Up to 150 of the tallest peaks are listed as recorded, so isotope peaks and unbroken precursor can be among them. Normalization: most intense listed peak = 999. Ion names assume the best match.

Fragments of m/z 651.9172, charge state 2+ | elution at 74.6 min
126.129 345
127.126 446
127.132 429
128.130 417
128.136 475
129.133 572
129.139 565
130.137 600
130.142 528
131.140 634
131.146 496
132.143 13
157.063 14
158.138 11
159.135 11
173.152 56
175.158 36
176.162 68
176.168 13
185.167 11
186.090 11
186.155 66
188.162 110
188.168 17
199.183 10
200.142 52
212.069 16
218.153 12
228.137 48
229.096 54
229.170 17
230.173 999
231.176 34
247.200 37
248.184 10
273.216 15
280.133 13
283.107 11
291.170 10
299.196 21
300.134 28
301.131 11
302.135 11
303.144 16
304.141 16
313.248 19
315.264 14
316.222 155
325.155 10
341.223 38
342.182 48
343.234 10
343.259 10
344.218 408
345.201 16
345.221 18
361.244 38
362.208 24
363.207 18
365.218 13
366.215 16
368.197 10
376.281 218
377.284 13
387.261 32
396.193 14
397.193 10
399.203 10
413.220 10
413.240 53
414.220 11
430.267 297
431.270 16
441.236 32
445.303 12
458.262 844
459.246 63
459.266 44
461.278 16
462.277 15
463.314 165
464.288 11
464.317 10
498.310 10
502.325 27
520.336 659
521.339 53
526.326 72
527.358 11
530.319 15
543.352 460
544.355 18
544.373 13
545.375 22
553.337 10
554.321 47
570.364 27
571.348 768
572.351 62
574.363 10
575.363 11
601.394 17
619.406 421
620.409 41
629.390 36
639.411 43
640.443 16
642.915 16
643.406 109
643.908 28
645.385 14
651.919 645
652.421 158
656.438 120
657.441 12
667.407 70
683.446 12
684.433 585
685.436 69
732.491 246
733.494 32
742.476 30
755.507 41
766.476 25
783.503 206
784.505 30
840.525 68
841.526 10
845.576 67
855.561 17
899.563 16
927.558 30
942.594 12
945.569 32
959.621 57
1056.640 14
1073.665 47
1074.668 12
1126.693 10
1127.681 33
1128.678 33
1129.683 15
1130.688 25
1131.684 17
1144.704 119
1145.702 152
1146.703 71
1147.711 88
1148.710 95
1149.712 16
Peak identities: y1 (376.281), y2 (463.314), y3 (520.336), y4 (619.406), y5 (732.491), y6 (845.576), y7 (959.621), b1 (344.218), b2 (458.262), b3 (571.348), b4 (684.433), b5 (783.503), b6 (840.525), b7 (927.558), y2-H2O (445.303), y3-H2O (502.325), y4-H2O (601.394), y7-NH3 (942.594), b2-NH3 (441.236), b3-H2O (553.337), b3-NH3 (554.321), b4-NH3 (667.407), b5-NH3 (766.476), a1 (316.222), a2 (430.267), a3 (543.352), a4 (656.438), a5 (755.507), a7 (899.563), precursor-H2O^2 (642.915), precursor-NH3^2 (643.406), precursor^2 (651.919), int. NL-CO (200.142), int. NL (228.137), int. NLL (341.223), intact tag (230.173), reporter ion (126.129), reporter ion (127.126), reporter ion (127.132), reporter ion (128.130), reporter ion (128.136), reporter ion (129.133), reporter ion (129.139), reporter ion (130.137), reporter ion (130.142), reporter ion (131.140), reporter ion (131.146), reporter ion 13C (132.143), intact tag 13C (231.176), b1 13C (345.221), y1 13C (377.284), a2 13C (431.270), b2 13C (459.266), y2 13C (464.317), y3 13C (521.339), a3 13C (544.355), b3 13C (572.351), y4 13C (620.409), precursor-NH3^2 13C (643.908), precursor^2 13C (652.421), a4 13C (657.441), b4 13C (685.436), y5 13C (733.494), b5 13C (784.505), b6 13C (841.526)
Match: (tmt)-NNLLVGSK(tmt) (confident)
Monoisotopic mass: 1301.8073 Da
Precursor error: +9.6 ppm
Explained intensity: 86%
Bonds covered: 7 of 7
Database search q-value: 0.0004
Protein: Ig domain protein (Dhaf_4481, B8FWI4)
Protein positions: 539-546
Precursor neutral mass: 1301.820 Da
Residues whose order the peaks leave open: none

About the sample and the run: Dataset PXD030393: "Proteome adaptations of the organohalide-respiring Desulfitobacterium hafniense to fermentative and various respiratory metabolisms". The sample was sourced from Desulfitobacterium hafniense DCB-2. The sample: strain: DCB-2; material: cells; extract: OFF-Gel peptide fraction; fraction: 12. For digestion, trypsin was used. Instrument: Orbitrap Fusion Lumos (fragmentation by HCD).